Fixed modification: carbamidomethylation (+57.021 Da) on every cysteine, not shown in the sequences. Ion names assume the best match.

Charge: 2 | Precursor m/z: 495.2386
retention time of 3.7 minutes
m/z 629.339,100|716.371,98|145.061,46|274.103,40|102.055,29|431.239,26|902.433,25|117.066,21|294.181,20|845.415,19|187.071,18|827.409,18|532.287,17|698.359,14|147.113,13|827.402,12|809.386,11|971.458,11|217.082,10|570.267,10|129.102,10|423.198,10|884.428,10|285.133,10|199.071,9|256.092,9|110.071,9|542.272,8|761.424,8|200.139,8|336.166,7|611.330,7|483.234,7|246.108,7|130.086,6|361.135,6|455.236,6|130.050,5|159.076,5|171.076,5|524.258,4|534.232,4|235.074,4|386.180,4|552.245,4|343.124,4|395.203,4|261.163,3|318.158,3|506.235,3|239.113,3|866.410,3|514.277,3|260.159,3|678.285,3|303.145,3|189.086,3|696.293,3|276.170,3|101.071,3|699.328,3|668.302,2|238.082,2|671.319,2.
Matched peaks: {"147.11": "y1+ +K", "294.18": "y2+ +F", "431.24": "y3+ +H", "532.29": "y4+ +T", "629.34": "y5+ +P", "716.37": "y6+ +S", "845.42": "y7+ +E", "902.43": "y8+ +G", "145.06": "b2+ +SG", "274.10": "b3+ +E", "361.14": "b4+ +S", "696.29": "b7+ +PTH", "129.10": "y1-H2O+", "130.09": "y1-NH3+", "276.17": "y2-H2O+", "514.28": "y4-H2O+", "611.33": "y5-H2O+", "698.36": "y6-H2O+", "827.40": "y7-H2O+", "884.43": "y8-H2O+", "256.09": "b3-H2O+", "343.12": "b4-H2O+", "678.29": "b7-H2O+", "117.07": "a2+", "246.11": "a3+", "668.30": "a7+", "159.08": "internal GE-CO", "187.07": "internal GE", "189.09": "internal ES-CO", "199.07": "internal ES-H2O", "217.08": "internal ES", "239.11": "internal TH", "285.13": "internal HF", "318.16": "internal PTH-H2O", "336.17": "internal PTH", "386.18": "internal THF", "423.20": "internal SPTH", "483.23": "internal PTHF", "102.06": "imm(E)", "110.07": "imm(H)"}
Peptide: SGESPTHFK (prob. 0.99)
Modifications: none | Calculated monoisotopic mass: 988.4614 Da | Mass error: +1.2 ppm | Cleavages seen: 8 of 8 | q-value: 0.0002

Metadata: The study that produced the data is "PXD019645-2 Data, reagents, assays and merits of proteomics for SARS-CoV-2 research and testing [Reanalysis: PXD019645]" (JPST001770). The protein sample was treated with trypsin for digestion. Measured on Orbitrap Fusion Lumos.